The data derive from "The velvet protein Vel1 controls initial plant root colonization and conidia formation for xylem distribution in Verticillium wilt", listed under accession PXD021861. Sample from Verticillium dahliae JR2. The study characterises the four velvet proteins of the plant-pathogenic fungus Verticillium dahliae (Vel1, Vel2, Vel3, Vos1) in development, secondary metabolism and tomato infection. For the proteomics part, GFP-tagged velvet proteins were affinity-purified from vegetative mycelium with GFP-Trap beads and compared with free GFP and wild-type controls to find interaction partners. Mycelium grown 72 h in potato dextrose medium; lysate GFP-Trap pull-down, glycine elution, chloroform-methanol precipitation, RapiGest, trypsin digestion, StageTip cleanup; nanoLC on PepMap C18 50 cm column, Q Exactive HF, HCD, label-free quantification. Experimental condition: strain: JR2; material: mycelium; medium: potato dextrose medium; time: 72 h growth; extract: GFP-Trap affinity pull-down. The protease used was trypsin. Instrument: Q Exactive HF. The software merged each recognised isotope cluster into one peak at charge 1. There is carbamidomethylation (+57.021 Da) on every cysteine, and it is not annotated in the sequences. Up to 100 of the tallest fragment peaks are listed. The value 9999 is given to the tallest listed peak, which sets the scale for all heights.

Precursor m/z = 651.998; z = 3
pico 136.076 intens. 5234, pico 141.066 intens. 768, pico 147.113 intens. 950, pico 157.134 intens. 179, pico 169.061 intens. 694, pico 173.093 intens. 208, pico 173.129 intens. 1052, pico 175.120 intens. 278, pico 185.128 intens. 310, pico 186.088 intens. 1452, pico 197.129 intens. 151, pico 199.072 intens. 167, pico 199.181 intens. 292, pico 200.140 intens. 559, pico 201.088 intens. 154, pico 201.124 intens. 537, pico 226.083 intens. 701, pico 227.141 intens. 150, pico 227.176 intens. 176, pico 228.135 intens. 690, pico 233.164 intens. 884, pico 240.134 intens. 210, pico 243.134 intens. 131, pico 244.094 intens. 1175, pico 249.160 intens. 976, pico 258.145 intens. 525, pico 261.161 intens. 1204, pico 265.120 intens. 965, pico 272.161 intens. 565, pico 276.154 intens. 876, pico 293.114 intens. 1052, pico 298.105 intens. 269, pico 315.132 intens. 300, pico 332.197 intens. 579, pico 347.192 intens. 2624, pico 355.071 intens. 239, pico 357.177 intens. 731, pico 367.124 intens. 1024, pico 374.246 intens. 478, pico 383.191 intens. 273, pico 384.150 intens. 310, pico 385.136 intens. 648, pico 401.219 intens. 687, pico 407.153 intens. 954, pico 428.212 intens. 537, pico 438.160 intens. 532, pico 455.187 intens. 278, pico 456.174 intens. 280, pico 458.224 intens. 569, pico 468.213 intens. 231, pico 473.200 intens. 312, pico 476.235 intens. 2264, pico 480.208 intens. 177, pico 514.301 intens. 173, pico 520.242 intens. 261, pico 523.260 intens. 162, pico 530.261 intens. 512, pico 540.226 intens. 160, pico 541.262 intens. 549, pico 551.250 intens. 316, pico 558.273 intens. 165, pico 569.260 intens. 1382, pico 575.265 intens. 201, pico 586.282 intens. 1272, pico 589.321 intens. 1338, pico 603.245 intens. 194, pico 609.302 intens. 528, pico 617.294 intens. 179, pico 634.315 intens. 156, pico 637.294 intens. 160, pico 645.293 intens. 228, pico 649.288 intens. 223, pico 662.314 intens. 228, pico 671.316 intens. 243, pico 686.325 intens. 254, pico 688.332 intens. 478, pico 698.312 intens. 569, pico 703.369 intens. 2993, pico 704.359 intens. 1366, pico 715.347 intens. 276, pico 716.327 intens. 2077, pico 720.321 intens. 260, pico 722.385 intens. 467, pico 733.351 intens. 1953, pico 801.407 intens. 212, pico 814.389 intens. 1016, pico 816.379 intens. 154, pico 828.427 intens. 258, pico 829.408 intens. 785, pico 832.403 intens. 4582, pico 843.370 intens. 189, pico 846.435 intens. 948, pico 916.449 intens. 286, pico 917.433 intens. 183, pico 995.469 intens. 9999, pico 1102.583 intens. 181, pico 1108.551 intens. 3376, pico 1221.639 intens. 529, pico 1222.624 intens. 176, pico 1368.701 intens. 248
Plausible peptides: {"ANESALFLLYENLEAEK": "near certain"}
Elemental formula: C88H136N20O30
Matched intensity: 80%
Backbone bonds with an ion: 14 of 16
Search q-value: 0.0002
Protein's organism: Verticillium dahliae
Neutral mass: 1952.972 Da
Stretches of unproven order: A1-N2, S4-A5
Labelled peaks: 147.113: y1, 276.154: y2, 347.192: y3, 476.235: y4, 589.321: y5, 703.369: y6, 832.403: y7, 995.469: y8, 1108.551: y9, 1221.639: y10, 1368.701: y11, 186.088: b2, 315.132: b3, 473.200: b5, 586.282: b6, 733.351: b7, 846.435: b8, 258.145: y2-H2O, 458.224: y4-H2O, 686.325: y6-NH3, 814.389: y7-H2O, 169.061: b2-NH3, 298.105: b3-NH3, 384.150: b4-H2O, 385.136: b4-NH3, 455.187: b5-H2O, 456.174: b5-NH3, 569.260: b6-NH3, 715.347: b7-H2O, 716.327: b7-NH3, 828.427: b8-H2O, 829.408: b8-NH3, 157.134: internal-AL-CO, 173.093: internal-EA-CO, 185.128: internal-AL, 199.181: internal-LL-CO, 200.140: internal-NL-CO, 201.088: internal-EA, 226.083: internal-NE-H2O, 227.176: internal-LL, 228.135: internal-NL, 233.164: internal-LF-CO, 243.134: internal-LE, 244.094: internal-NE, 261.161: internal-LF, 265.120: internal-YE-CO, 272.161: internal-SAL, 293.114: internal-YE, 332.197: internal-ALF, 357.177: internal-ENL, 374.246: internal-LFL, 407.153: internal-YEN, 428.212: internal-NLEA, 520.242: internal-LYEN, 136.076: immonium Y